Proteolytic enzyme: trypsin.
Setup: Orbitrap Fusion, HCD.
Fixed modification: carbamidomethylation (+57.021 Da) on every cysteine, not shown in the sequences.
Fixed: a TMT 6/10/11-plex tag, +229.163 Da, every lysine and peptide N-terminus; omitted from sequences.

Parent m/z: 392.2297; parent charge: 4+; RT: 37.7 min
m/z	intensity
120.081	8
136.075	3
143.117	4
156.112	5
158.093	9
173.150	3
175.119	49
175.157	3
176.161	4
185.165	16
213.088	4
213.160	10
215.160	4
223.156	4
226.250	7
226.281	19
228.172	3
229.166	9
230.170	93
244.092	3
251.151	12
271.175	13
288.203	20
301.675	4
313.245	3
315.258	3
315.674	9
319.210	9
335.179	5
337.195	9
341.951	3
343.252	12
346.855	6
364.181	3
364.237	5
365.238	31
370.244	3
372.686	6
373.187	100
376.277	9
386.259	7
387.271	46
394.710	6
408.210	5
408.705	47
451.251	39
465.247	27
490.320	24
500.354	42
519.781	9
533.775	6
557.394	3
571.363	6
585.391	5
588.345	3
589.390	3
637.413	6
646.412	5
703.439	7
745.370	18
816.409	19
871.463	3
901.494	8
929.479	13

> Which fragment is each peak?
158.093 (y1-NH3) | 175.119 (y1) | 185.165 (internal LV-CO) | 213.160 (internal LV) | 230.170 (intact tag) | 251.151 (b2^2) | 271.175 (y2-NH3) | 288.203 (y2) | 315.674 (b3^2) | 319.210 (y5^2) | 364.181 (b4-H2O^2) | 370.244 (y3-NH3) | 373.187 (b4^2) | 387.271 (y3) | 408.705 (b5^2) | 465.247 (b6^2) | 500.354 (y4) | 533.775 (b7^2) | 637.413 (y5) | 745.370 (b4) | 816.409 (b5) | 901.494 (a6) | 929.479 (b6)

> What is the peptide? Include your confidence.
RDEDALHLVLR (99%)

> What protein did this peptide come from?
Sialidase-3 (NEU3, Q9UQ49), residues 49 to 59.

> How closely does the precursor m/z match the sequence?
Theoretical m/z 392.2295; mass error +0.6 ppm.

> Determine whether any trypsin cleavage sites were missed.
The number of missed sites is 1: after R1.

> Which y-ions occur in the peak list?
y1, y2, y3, y4 and y5.